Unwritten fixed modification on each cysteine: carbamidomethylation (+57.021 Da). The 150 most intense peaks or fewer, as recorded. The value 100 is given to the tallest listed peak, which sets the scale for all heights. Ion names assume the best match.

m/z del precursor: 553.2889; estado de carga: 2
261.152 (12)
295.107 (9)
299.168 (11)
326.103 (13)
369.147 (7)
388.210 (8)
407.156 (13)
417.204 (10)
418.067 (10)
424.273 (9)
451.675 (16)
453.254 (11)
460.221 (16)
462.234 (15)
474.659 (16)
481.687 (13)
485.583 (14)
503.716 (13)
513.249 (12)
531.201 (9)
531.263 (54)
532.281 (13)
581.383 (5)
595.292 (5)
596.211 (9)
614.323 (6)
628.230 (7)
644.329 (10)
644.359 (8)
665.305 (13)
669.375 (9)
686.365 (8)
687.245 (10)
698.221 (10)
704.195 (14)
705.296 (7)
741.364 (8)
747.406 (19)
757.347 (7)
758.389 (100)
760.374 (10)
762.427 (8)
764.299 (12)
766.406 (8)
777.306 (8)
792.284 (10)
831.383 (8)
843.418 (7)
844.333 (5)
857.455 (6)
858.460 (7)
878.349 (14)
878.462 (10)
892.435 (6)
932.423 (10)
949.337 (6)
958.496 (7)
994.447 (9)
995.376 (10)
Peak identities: [(460.221, "y4"), (531.263, "y5 +A"), (758.389, "y7 +NI"), (857.455, "y8 +V"), (958.496, "y9 +T"), (462.234, "b4"), (741.364, "y7-NH3")]
Rank 1: FTVNIAGNNR (confident, 99%)
Modifications: none | Theoretical neutral mass: 1104.5676 Da | Share of listed intensity explained: 28% | Bond coverage: 6 of 9 | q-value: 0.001 | Source protein: Leucine-rich repeat-containing protein 34 (Lrrc34, Q9DAM1) | Location: 42-51 | Taxon: Mus musculus

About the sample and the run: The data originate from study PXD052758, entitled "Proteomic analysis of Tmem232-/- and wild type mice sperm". The sample derives from Mus musculus. Recorded for this sample: material: sperm from caudal epididymis; time: 8 weeks old; multiplexed genotypes: Tmem232 knockout and wild type. The protease here was trypsin. What were the spectra measured on? timsTOF Pro. Multiply charged fragments may be listed at their singly charged m/z, since the data were charge-deconvoluted.